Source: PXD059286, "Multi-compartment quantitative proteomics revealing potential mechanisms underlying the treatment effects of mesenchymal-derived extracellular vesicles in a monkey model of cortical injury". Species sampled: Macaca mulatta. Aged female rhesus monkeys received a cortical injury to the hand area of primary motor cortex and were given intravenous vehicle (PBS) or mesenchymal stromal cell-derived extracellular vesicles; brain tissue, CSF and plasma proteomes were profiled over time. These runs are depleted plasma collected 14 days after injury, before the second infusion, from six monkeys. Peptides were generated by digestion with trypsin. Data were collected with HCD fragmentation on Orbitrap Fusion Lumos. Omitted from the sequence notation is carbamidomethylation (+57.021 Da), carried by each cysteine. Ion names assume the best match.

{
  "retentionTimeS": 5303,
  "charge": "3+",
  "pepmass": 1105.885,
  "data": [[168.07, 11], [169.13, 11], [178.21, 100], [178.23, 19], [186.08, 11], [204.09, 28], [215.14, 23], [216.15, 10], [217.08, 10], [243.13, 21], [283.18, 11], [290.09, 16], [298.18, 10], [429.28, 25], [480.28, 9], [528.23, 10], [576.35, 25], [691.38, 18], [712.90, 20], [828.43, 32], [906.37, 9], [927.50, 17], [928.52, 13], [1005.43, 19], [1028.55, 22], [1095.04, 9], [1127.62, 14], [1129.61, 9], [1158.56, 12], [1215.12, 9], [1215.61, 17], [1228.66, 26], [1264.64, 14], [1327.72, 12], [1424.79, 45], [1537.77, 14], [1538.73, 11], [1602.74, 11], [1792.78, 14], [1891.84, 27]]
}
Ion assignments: [(429.28, "y(4)"), (576.35, "y(5) +F"), (691.38, "y(6) +D"), (828.43, "y(7) +H"), (927.50, "y(8) +V"), (1028.55, "y(9) +T"), (1127.62, "y(10) +V"), (1228.66, "y(11) +T"), (1327.72, "y(12) +V"), (1424.79, "y(13) +P"), (712.90, "y(13)(2+)"), (1158.56, "y(22)(2+)"), (1215.12, "y(23)(2+) +L"), (1264.64, "y(24)(2+) +V"), (243.13, "b(2) +LE"), (1792.78, "b(17)"), (1891.84, "b(18) +V"), (1602.74, "b(15)-H2O"), (215.14, "a(2)"), (217.08, "internal-ES"), (283.18, "internal-PGK"), (298.18, "internal-PVT")]
Likeliest peptide: LESEETVVLEAHDAN[-17.0265]GDVPVTVTVHDFPGKK
Estimated confidence: moderate
Measured neutral mass: 3314.633 Da